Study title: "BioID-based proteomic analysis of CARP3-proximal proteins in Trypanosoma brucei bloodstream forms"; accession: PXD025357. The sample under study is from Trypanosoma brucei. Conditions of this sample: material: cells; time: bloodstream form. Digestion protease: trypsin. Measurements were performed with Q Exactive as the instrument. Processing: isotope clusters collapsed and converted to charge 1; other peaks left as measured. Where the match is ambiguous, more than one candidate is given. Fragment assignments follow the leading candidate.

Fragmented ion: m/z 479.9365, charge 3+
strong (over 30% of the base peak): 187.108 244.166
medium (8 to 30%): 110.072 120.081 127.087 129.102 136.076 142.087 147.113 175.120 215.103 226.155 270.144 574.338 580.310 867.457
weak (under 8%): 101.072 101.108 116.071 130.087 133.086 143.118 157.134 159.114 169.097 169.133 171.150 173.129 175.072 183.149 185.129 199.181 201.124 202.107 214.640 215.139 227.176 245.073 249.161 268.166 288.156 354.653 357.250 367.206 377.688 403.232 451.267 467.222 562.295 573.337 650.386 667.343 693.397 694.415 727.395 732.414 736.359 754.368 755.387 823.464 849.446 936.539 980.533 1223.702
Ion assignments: [(147.113, "y1"), (244.166, "y2"), (357.250, "y3"), (823.464, "y7"), (1223.702, "y11"), (215.103, "b2"), (129.102, "y1-H2O"), (130.087, "y1-NH3"), (226.155, "y2-H2O"), (403.232, "y7-H2O²⁺"), (187.108, "a2"), (173.129, "SL-CO internal"), (175.072, "SS internal"), (199.181, "LL-CO internal"), (201.124, "SL internal"), (227.176, "LL internal"), (270.144, "SSL-H2O internal"), (288.156, "SSL internal"), (451.267, "HSII internal"), (467.222, "LEHS internal"), (101.108, "immonium K"), (110.072, "immonium H")]
Shortlist:
1) DVSSLLEHSIIPK (prob. 99%)
Mods: none
Chemical formula: C64H108N16O21
Calculated mass: 1436.7875 Da
Mass error: +0.1 ppm
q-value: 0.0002
Protein: Uncharacterized protein (Tb09.160.2650, Q38FD1)
Protein positions: 860-872
Taxon: Trypanosoma brucei
Measured neutral mass: 1436.788 Da
Residues whose order the peaks leave open: D1-V2, S3-L6, E7-I10